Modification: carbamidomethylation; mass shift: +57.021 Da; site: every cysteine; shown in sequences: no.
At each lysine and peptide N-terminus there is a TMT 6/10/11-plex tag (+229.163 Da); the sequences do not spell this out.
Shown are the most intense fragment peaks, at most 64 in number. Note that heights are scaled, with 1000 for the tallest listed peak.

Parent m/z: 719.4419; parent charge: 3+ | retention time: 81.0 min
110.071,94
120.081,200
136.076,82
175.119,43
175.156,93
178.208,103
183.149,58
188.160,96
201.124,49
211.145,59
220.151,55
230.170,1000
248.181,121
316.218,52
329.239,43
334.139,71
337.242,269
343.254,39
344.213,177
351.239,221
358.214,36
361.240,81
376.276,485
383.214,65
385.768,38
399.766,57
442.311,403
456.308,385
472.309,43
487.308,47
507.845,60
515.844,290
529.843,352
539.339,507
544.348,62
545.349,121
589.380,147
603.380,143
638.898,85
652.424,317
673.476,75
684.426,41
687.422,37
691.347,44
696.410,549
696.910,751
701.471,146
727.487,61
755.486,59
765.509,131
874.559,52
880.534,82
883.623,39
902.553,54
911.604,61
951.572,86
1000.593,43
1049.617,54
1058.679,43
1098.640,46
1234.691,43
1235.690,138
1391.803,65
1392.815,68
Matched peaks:
- 376.276: y1
- 539.339: y2
- 652.424: y3
- 765.509: y4
- 880.534: y5
- 951.572: y6
- 1098.640: y7
- 344.213: b1
- 701.471: b2
- 351.239: b2++
- 399.766: b3++
- 911.604: b4
- 456.308: b4++
- 1058.679: b5
- 529.843: b5++
- 603.380: b6++
- 638.898: b7++
- 1391.803: b8
- 696.410: b8++
- 316.218: a1
- 673.476: a2
- 183.149: int. PL-CO
- 211.145: int. PL
- 334.139: int. FAD
- 358.214: int. PLF
- 691.347: int. PLFFAD
- 120.081: imm F
- 136.076: imm Y
- 230.170: intact tag
- 696.910: b8++ M+1
- 1392.815: b8 M+1
Candidate: NKPLFFADILYK [almost certain, 99%]
Theoretical neutral mass: 2155.3014 Da | Mass error: +1.2 ppm | Explained intensity: 68% | Bonds covered: 11 of 11 | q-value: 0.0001 | Source protein: Annexin (Anxa6, Q99JX6) | Taxon: Mus musculus | Residues whose order the peaks leave open: none

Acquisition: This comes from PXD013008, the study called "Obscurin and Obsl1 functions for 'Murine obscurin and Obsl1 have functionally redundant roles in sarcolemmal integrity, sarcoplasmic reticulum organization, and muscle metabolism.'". Sample from Mus musculus. The study asks what unique and redundant roles obscurin and its homolog Obsl1 play in skeletal muscle, using obscurin knockout, muscle-specific Obsl1 knockout and double knockout mice. Tibialis anterior and soleus muscle proteomes were compared between control and knockout genotypes using isobaric labelling with all genotypes multiplexed in one set per muscle. Whole muscle lysed, acto-myosin removed by precipitation, trypsin digest, isobaric TMT labelling, pooled and fractionated by high pH reverse phase; nano UPLC C18 on Orbitrap with HCD and EThcD fragmentation. Recorded for this sample: run type: fraction series; material: soleus muscle. Digestion was done with trypsin. Instrument: LTQ Orbitrap Elite (fragmentation by HCD).